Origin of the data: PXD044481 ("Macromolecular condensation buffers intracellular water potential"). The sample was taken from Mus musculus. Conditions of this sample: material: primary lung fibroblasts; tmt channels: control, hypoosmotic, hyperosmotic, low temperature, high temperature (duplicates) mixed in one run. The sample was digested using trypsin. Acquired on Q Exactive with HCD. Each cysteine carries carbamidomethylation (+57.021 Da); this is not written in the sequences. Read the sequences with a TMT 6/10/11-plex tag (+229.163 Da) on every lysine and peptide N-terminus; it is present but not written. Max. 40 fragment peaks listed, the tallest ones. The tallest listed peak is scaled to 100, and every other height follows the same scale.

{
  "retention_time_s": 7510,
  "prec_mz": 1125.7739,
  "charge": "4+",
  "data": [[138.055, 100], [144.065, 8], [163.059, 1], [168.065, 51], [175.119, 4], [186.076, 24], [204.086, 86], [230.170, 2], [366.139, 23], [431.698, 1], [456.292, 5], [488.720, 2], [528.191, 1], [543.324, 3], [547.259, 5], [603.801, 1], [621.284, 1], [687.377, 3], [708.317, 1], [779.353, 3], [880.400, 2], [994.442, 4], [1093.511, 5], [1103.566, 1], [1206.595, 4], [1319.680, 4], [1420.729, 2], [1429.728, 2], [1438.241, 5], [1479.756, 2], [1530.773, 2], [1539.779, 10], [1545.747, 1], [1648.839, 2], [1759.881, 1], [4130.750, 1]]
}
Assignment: none found
Measured neutral mass: 4499.066 Da